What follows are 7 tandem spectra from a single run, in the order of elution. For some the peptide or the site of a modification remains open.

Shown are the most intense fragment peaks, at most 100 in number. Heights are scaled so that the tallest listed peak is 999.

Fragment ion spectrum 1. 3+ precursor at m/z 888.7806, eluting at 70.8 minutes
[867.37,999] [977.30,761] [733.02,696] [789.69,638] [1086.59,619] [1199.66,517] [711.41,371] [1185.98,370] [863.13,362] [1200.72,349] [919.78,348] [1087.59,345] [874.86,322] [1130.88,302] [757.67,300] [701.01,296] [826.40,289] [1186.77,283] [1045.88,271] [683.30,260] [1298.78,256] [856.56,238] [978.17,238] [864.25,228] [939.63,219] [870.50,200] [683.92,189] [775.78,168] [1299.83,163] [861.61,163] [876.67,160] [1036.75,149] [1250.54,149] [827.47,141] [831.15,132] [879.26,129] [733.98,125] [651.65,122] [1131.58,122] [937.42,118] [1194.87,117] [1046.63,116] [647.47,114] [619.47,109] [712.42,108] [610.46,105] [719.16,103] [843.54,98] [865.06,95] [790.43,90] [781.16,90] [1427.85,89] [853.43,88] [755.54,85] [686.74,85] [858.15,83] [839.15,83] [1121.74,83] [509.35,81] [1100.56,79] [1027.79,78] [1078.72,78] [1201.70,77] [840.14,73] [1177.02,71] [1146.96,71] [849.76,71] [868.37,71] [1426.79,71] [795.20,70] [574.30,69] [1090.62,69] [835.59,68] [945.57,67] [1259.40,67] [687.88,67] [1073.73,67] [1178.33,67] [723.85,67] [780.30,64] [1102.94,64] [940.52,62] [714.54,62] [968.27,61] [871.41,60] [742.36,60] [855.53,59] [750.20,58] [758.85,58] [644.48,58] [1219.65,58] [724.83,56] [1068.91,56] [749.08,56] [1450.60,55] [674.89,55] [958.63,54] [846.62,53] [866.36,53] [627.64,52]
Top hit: M(+15.99)KQGIHPEYHQVIFLDTTTNFK isolated at M+1 - 70%; else M(+15.99)KQGIHPEYHQ(+0.98)VIFLDTTTNFK - 15%; else M(+15.99)KQGIHPEYHQVIFLDTTTN(+0.98)FK - 15%
Deamidation and a 13C precursor both add about 1 Da.
Protein: Large ribosomal subunit protein bL31B (rpmE2, A6QIW4)
What each peak is, taking the likeliest candidate: 509.35 y4 | 574.30 b5 | 610.46 y5 or b10-18^2 | 619.47 b10^2 or y15^3 | 683.30 b11^2 | 711.41 y6 or b6 | 733.02 b12^2 | 789.69 b13^2 | 790.43 b7-18 | 826.40 y7 | 827.47 y7 M+1 | 863.13 b14^2 | 919.78 b15^2 | 937.42 b8 | 939.63 y8 | 940.52 y8 M+1 | 977.30 y16^2 or b16^2 | 1027.79 b17^2 | 1036.75 y17-18^2 | 1045.88 y17^2 | 1086.59 y9 | 1087.59 y9 M+1 | 1100.56 b9 | 1121.74 y19-18^2 | 1130.88 y19^2 | 1185.98 b20^2 | 1194.87 y20^2 | 1199.66 y10 | 1200.72 y10 M+1 | 1219.65 b10-18 | 1298.78 y11 | 1299.83 y11 M+1 | 1426.79 y12

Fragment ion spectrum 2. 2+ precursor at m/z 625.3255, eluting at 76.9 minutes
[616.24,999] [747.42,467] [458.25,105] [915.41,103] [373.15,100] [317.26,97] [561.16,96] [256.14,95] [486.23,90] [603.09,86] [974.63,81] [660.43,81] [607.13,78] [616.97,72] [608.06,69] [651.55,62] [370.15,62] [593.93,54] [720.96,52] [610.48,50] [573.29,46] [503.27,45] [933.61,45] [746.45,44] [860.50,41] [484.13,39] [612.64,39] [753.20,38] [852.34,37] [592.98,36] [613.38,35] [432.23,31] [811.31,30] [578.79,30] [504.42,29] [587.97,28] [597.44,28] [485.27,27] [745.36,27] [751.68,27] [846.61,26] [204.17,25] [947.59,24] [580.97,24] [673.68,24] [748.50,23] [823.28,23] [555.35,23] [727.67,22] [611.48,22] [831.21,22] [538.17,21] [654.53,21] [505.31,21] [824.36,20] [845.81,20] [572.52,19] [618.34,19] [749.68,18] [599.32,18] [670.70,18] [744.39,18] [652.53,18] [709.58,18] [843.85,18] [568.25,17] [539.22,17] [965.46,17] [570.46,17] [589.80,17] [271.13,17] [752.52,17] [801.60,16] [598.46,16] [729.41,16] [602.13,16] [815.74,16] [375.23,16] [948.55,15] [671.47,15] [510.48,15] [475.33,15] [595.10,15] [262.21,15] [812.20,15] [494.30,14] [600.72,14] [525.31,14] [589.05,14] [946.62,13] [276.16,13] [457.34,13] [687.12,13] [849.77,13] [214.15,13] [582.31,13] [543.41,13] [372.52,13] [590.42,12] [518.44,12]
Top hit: unknown

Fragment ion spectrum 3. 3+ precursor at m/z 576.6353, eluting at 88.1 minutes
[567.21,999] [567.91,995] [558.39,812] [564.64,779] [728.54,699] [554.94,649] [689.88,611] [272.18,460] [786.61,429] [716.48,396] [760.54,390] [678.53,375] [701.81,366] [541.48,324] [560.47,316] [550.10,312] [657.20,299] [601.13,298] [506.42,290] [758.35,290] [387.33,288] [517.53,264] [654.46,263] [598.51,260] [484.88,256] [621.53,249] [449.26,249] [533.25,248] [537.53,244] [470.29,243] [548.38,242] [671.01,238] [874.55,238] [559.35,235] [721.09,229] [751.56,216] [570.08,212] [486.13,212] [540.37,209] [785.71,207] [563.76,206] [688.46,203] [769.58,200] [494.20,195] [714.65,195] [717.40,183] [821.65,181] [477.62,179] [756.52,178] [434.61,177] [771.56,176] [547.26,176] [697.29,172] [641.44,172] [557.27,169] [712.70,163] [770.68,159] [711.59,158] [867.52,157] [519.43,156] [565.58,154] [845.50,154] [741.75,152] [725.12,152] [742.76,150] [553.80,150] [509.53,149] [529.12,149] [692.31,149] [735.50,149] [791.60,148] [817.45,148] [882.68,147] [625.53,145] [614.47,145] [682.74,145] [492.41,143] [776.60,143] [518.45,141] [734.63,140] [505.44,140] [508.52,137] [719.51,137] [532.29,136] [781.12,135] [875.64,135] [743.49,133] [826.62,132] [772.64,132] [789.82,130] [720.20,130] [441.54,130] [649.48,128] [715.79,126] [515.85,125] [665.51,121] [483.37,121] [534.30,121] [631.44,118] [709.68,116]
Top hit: KEIVALDLEDDVDPR isolated at M+1 - 99%
Modified residues: none
Protein: tRNA uridine(34) hydroxylase (trhO, A6QKH7)
What each peak is: 272.18 y2 | 387.33 y3 | 470.29 b4 | 506.42 b9^2 | 537.53 y9^2 | 541.48 b5 | 621.53 b11^2 | 654.46 b6 | 716.48 y6 | 717.40 y6 M+1 | 728.54 b13^2 | 735.50 y13^2 | 769.58 b7 | 845.50 y7 | 882.68 b8

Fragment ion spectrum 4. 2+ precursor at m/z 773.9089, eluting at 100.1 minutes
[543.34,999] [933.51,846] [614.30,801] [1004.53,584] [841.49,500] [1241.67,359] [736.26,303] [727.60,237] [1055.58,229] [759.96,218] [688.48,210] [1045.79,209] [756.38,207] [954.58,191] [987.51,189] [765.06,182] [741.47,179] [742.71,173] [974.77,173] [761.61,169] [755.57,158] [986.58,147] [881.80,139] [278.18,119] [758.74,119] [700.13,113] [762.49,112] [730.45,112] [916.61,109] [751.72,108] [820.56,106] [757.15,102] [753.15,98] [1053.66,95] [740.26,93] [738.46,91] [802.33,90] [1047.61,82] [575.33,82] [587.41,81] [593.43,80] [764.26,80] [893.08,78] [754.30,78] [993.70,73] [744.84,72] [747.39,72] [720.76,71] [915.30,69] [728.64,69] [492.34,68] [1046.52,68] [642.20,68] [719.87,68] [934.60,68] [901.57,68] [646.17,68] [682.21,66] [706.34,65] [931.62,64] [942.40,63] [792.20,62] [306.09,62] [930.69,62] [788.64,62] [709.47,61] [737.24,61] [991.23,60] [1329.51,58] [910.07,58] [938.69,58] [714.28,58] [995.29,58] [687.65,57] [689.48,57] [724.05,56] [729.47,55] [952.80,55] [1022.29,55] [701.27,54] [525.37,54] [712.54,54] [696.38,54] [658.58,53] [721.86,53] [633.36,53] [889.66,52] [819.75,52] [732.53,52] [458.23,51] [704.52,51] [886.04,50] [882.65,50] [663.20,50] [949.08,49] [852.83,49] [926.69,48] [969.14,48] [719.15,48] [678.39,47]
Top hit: (+57.02)-TFGETLNIAPIDAK - 65%
What each peak is: 278.18 a2 | 306.09 b2 | 492.34 b4 | 525.37 y5-18 | 543.34 y5 | 575.33 b5-18 | 614.30 y6 | 678.39 a6 | 688.48 b6-18 | 689.48 b6-18 M+1 | 706.34 b6 | 709.47 y7-18 | 727.60 y7 | 728.64 y7 M+1 | 765.06 precursor-18^2 | 802.33 b7-18 | 841.49 y8 | 933.51 b8 | 934.60 b8 M+1 | 954.58 y9 | 986.58 b9-18 | 987.51 b9-17 | 1004.53 b9 | 1055.58 y10 | 1241.67 y12

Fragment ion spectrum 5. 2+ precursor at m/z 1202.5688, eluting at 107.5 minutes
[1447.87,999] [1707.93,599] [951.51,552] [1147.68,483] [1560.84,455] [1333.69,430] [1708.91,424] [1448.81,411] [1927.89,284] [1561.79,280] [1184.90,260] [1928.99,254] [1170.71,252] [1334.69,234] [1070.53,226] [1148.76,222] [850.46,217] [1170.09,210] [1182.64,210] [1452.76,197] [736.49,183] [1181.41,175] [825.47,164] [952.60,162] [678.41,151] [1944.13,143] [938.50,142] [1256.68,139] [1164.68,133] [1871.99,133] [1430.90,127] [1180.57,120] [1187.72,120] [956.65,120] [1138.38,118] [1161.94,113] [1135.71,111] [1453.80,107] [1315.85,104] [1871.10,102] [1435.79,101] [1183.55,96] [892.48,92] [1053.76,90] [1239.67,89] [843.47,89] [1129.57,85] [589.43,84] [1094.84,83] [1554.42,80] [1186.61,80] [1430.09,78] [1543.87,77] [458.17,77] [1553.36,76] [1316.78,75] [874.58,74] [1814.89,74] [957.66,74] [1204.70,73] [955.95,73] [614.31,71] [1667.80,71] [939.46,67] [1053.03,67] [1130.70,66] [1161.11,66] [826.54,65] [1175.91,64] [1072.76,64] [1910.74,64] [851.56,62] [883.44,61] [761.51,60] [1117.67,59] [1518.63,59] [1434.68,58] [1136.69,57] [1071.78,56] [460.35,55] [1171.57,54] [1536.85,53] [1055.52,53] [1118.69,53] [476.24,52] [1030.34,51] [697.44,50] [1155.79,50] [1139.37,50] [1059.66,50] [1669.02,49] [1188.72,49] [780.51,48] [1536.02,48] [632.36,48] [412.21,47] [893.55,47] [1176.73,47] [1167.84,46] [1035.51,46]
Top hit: AGSM(+15.99)IGYFLNEGPVTNFEQANK isolated at M+1 - 99%
Modified residues: oxidation on M4
Protein: Glutamate-1-semialdehyde 2,1-aminomutase 1 (hemL1, A6QHK1)
What each peak is: 458.17 b5-18 | 460.35 y4 | 476.24 b5 | 589.43 y5 | 678.41 b7-18 | 736.49 y6 | 825.47 b8-18 | 826.54 b8-18 M+1 | 843.47 b8 | 850.46 y7 | 851.56 y7 M+1 | 938.50 b9-18 | 951.51 y8 | 952.60 y8 M+1 | 956.65 b9 | 957.66 b9 M+1 | 1070.53 b10 | 1094.84 y19^2 | 1138.38 y20^2 | 1147.68 y10 | 1148.76 y10 M+1 | 1182.64 b11-17 | 1183.55 b11-17 M+1 | 1186.61 y11-18 | 1187.72 y11-17 | 1188.72 y11-17 M+1 | 1204.70 y11 | 1239.67 b12-17 | 1256.68 b12 | 1333.69 y12 | 1334.69 y12 M+1 | 1434.68 b14-18 | 1435.79 b14-17 | 1447.87 y13 | 1448.81 y13 M+1 | 1452.76 b14 | 1453.80 b14 M+1 | 1536.85 b15-17 | 1543.87 y14-17 | 1560.84 y14 | 1561.79 y14 M+1 | 1667.80 b16 | 1707.93 y15 | 1708.91 y15 M+1 | 1814.89 b17 | 1871.10 y16 | 1871.99 y16 M+1 | 1927.89 y17 | 1928.99 y17 M+1

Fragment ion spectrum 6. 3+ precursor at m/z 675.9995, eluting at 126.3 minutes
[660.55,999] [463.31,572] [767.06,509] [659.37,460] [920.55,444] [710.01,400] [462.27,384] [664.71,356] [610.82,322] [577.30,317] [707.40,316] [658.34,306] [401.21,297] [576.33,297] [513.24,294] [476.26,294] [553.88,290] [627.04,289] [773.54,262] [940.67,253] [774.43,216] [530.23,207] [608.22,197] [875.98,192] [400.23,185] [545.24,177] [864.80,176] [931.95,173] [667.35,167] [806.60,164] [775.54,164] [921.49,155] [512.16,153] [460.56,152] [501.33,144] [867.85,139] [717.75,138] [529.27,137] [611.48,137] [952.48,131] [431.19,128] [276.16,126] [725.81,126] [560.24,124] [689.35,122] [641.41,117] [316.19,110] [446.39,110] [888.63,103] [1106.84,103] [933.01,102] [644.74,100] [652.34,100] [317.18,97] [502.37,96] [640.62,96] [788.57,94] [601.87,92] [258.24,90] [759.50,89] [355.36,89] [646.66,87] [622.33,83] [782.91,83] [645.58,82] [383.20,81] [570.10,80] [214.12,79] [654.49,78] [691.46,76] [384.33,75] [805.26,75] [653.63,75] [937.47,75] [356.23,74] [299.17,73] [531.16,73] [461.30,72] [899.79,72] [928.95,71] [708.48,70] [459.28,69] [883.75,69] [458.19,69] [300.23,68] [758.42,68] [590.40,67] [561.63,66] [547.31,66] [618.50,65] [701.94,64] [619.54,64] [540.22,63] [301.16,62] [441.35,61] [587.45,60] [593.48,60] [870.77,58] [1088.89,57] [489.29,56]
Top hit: RPDYIGAFWNVVNW(+31.99)EK - 75%
What each peak is: 258.24 y2-18 | 276.16 y2 | 476.26 y3-18 | 553.88 y8^2 or b9^2 | 590.40 y4-18 | 601.87 b10-18^2 | 608.22 y4 | 610.82 b10^2 | 660.55 b11^2 | 689.35 y5-18 | 691.46 y11^2 | 707.40 y5 | 708.48 y5 M+1 | 710.01 b12^2 | 767.06 b13^2 | 773.54 b7 | 806.60 y6 | 875.98 b14^2 | 920.55 y7 or b8 | 940.67 b15^2

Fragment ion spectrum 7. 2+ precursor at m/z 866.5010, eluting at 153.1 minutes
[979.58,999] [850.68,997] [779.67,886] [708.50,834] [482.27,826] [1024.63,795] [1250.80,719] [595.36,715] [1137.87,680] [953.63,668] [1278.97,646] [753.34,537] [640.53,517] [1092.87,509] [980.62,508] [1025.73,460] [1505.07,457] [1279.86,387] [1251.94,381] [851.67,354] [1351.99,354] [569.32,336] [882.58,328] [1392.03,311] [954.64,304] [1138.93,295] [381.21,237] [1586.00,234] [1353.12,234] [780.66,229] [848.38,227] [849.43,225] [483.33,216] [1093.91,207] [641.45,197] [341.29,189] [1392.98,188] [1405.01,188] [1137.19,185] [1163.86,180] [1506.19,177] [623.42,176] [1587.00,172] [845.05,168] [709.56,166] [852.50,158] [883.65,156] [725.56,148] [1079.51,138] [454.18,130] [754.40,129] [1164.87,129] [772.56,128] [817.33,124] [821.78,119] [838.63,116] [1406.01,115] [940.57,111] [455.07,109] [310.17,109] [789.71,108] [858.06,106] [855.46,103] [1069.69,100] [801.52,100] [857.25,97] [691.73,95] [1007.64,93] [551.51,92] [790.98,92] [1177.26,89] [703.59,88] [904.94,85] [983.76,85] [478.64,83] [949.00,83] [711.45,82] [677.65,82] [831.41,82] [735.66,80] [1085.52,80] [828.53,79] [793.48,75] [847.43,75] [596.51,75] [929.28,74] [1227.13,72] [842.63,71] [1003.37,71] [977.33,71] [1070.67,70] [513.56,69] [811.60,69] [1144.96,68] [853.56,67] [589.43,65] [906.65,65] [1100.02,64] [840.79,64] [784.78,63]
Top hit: (+57.02)-AVLIDAIEAALITAYK - 70%
What each peak is: 310.17 y2 | 341.29 b3 | 381.21 y3 | 454.18 b4 | 482.27 y4 | 483.33 y4 M+1 | 551.51 b5-18 | 569.32 b5 | 595.36 y5 | 596.51 y5 M+1 | 640.53 b6 | 641.45 b6 M+1 | 708.50 y6 | 709.56 y6 M+1 | 725.56 a7 | 735.66 b7-18 | 753.34 y14^2 or b7 | 779.67 y7 | 780.66 y7 M+1 | 850.68 y8 | 851.67 y8 M+1 | 882.58 b8 | 883.65 b8 M+1 | 953.63 b9 | 954.64 b9 M+1 | 979.58 y9 | 980.62 y9 M+1 | 1024.63 b10 | 1025.73 b10 M+1 | 1092.87 y10 | 1093.91 y10 M+1 | 1137.87 b11 | 1138.93 b11 M+1 | 1163.86 y11 | 1164.87 y11 M+1 | 1250.80 b12 | 1251.94 b12 M+1 | 1278.97 y12 | 1279.86 y12 M+1 | 1351.99 b13 | 1353.12 b13 M+1 | 1392.03 y13 | 1392.98 y13 M+1 | 1405.01 b14-18 | 1406.01 b14-18 M+1 | 1505.07 y14 | 1506.19 y14 M+1 | 1586.00 b15 | 1587.00 b15 M+1

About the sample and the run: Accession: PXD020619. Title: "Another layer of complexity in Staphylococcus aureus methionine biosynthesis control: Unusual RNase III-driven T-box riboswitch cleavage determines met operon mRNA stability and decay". In terms of species, the sample is from Staphylococcus aureus subsp. aureus str. Newman. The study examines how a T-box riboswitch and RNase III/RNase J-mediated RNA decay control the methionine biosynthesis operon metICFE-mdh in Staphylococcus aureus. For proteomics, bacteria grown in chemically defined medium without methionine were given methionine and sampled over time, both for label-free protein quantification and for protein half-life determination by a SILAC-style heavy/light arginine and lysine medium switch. Conditions of this sample: strain: Newman; material: cells; medium: chemically defined medium without methionine; treatment: methionine addition after methionine deprivation; dose: 10 mM methionine; time: 60 min after methionine addition; method: Orbitrap Elite, label-free. Digestion of the proteins employed trypsin. The spectra were recorded with CID fragmentation. Expect fragment mass errors of up to 0.5 m/z.